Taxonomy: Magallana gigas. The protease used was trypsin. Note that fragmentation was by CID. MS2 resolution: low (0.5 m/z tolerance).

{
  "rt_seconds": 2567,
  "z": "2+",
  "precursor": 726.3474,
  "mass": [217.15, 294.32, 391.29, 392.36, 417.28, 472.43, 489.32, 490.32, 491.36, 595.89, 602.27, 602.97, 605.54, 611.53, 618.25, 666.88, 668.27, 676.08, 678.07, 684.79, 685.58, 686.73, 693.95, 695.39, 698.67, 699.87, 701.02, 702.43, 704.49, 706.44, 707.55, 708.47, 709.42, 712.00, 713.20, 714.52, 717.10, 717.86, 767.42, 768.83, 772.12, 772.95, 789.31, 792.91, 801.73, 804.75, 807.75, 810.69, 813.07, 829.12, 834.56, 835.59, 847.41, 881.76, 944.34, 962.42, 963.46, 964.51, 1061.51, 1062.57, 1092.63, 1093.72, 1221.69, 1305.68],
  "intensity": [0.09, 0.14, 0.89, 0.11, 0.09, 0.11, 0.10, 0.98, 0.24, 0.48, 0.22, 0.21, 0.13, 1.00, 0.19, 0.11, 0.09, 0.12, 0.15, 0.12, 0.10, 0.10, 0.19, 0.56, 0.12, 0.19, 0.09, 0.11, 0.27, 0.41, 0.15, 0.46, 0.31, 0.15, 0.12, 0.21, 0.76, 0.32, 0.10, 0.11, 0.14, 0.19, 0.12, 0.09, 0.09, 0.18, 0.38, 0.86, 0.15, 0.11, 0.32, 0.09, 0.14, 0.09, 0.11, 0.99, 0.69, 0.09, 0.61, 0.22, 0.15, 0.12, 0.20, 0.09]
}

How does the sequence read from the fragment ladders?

Given a precursor m/z of 726.3474 and a charge of 2+, the neutral mass equals 1450.680 Da.

y-ion series, C-terminus onward, starting at 19.018 (water plus a proton):
y2 294.32: +275.30 = a gap, perhaps C(+57.02) + D, or F + K/Q, or K/Q + M(+15.99)
y3 391.29: +96.97 = P
y4 490.32: +99.03 = V
y6 706.44: +216.12 = a gap, perhaps D + T, or E + S
y7 834.56: +128.12 = K/Q
y9 1092.63: +258.07 = tentatively E + E
y10 1221.69: +129.06 = E
How far from the last y ion to MH+? 230.00 = a gap, perhaps D + D, or E + T, or M + V

From the N-terminus, the b series, with one proton (1.007) as its origin:
b? 489.32: +488.31 = a gap of unknown composition
b? 618.25: +128.93 = E
b? 847.41: +229.16 = a gap, perhaps D + N, or K/Q + T
b? 962.42: +115.01 = D
b? 1061.51: +99.09 = V
b? 1305.68: +244.17 = a gap, perhaps D + E, or F + P, or L/I + M, or M(+15.99) + P
Difference between MH+ less water and the last b ion: 128.00 = K/Q

Joining the ladders at b 489.32 and y 1092.63: 129.26 = E
Joining the ladders at b 847.41 and y 706.44: 101.16 = T
Joining the ladders at b 1305.68 and y 294.32: 147.31 = F

Combined: [gap 230.00]EEE(K/Q)TDVPF(K/Q). These steps give only the mass of each gap.

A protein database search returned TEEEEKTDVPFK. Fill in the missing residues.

Gap 230.00 -> TE (230.090)
Peptide mass: 1450.683 Da (calculated).

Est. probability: 99%
Annotated peaks:
y10++ 611.53
b8 962.42
y4 490.32
y3 391.29
prec-H2O++ 717.10
b9 1061.51
y6 706.44
y7 834.56
y4 13C 491.36
b9 13C 1062.57
y10 1221.69
b5 618.25
y9 1092.63
y6 13C 707.55
y2 294.32
b7 847.41
y11++ 676.08
y9 13C 1093.72
y4-H2O 472.43
y3 13C 392.36
b8-H2O 944.34
b4 489.32
y7 13C 835.59
b11 1305.68